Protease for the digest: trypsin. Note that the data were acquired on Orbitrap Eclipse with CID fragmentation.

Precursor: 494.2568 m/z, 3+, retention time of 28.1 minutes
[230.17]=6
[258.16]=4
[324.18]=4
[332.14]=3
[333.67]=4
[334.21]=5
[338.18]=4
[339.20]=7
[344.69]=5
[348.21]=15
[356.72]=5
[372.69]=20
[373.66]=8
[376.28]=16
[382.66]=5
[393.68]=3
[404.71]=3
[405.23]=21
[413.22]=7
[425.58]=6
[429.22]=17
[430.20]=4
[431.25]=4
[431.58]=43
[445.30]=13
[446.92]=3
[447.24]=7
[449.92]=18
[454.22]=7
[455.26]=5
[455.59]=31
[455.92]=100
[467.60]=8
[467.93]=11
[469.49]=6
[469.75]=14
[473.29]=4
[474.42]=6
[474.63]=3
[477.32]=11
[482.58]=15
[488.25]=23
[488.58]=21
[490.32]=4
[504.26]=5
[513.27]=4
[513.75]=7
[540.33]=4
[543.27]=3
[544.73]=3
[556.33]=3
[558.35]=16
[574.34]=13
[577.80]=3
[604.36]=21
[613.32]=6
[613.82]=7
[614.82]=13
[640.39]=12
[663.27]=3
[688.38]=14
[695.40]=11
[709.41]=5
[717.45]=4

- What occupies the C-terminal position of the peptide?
  K, lysine.

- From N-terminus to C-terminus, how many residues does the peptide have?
  A total of 8 residues.

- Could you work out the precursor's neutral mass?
  It is 1479.749 Da, since (m/z − 1.00728) × 3 gives that value.

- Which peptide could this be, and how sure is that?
  [TMT6plex]-NITHNES[Phospho]K[TMT6plex], probability 99%

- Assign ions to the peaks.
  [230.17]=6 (whole tag)
[258.16]=4 (?)
[324.18]=4 (?)
[332.14]=3 (?)
[333.67]=4 (?)
[334.21]=5 (?)
[338.18]=4 (?)
[339.20]=7 (b4-H2O++)
[344.69]=5 (y4-H3PO4++)
[348.21]=15 (b4++)
[356.72]=5 (?)
[372.69]=20 (?)
[373.66]=8 (?)
[376.28]=16 (y1)
[382.66]=5 (?)
[393.68]=3 (y4++)
[404.71]=3 (?)
[405.23]=21 (b5++)
[413.22]=7 (y5-H3PO4++)
[425.58]=6 (?)
[429.22]=17 (?)
[430.20]=4 (?)
[431.25]=4 (?)
[431.58]=43 (?)
[445.30]=13 (y2-H3PO4)
[446.92]=3 (?)
[447.24]=7 (?)
[449.92]=18 (?)
[454.22]=7 (?)
[455.26]=5 (?)
[455.59]=31 (?)
[455.92]=100 (?)
[467.60]=8 (?)
[467.93]=11 (?)
[469.49]=6 (?)
[469.75]=14 (b6++)
[473.29]=4 (?)
[474.42]=6 (?)
[474.63]=3 (?)
[477.32]=11 (?)
[482.58]=15 (?)
[488.25]=23 (p-H2O+++)
[488.58]=21 (p-NH3+++)
[490.32]=4 (?)
[504.26]=5 (b7-H3PO4++)
[513.27]=4 (?)
[513.75]=7 (?)
[540.33]=4 (b3-H2O)
[543.27]=3 (y2)
[544.73]=3 (?)
[556.33]=3 (?)
[558.35]=16 (b3)
[574.34]=13 (y3-H3PO4)
[577.80]=3 (?)
[604.36]=21 (?)
[613.32]=6 (?)
[613.82]=7 (?)
[614.82]=13 (?)
[640.39]=12 (?)
[663.27]=3 (?)
[688.38]=14 (y4-H3PO4)
[695.40]=11 (b4)
[709.41]=5 (?)
[717.45]=4 (?)

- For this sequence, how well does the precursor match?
  The error is -0.2 ppm, given a calculated m/z of 494.2569.

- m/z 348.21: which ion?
  Peak at m/z 348.21, assigned b4++: the first 4 residues (NITH), charge 2+.